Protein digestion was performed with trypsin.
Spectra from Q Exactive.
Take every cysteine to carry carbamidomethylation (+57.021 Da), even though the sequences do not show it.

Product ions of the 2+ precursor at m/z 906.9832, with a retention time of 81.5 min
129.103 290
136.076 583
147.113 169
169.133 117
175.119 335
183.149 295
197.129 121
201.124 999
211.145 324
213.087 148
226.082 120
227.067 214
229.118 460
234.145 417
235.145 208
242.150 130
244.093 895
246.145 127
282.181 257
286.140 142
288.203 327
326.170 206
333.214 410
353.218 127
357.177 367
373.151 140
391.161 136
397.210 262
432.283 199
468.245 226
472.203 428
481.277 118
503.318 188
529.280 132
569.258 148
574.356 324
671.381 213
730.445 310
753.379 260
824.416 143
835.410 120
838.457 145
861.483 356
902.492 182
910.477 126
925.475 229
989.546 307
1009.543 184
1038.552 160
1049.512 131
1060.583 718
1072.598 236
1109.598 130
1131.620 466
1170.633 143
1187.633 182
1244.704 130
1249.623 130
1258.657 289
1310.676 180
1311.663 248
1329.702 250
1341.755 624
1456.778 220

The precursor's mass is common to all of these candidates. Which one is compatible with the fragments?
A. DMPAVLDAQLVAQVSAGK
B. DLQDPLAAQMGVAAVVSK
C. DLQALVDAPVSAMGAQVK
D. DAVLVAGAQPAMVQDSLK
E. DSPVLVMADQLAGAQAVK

B: DLQDPLAAQMGVAAVVSK. Per candidate, the matched b and y ions number 1 for A, 21 for B, 6 for C, 2 for D and 1 for E.

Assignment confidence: 99%
Identified fragments:
* 129.103 = y1-H2O
* 147.113 = y1
* 183.149 = internal-PL-CO
* 201.124 = a2
* 211.145 = internal-PL
* 213.087 = internal-DP
* 229.118 = b2
* 234.145 = y2
* 242.150 = internal-LQ
* 244.093 = internal-QD
* 282.181 = internal-PLA
* 326.170 = internal-DPL
* 333.214 = y3
* 353.218 = internal-PLAA
* 357.177 = b3
* 397.210 = internal-DPLA
* 432.283 = y4
* 472.203 = b4
* 481.277 = internal-PLAAQ
* 503.318 = y5
* 569.258 = b5
* 574.356 = y6
* 671.381 = y14++
* 730.445 = y8
* 753.379 = b7
* 824.416 = b8
* 861.483 = y9
* 989.546 = y10
* 1060.583 = y11
* 1131.620 = y12
* 1244.704 = y13
* 1341.755 = y14
* 1456.778 = y15
Further peaks fit a co-eluting peptide: AAETLAADGISAEVIDLR (2+, m/z 907.98): y1 175.119, y2 288.203, y8 902.492, y10 1072.598, y11 1187.633, y12 1258.657, y13 1329.702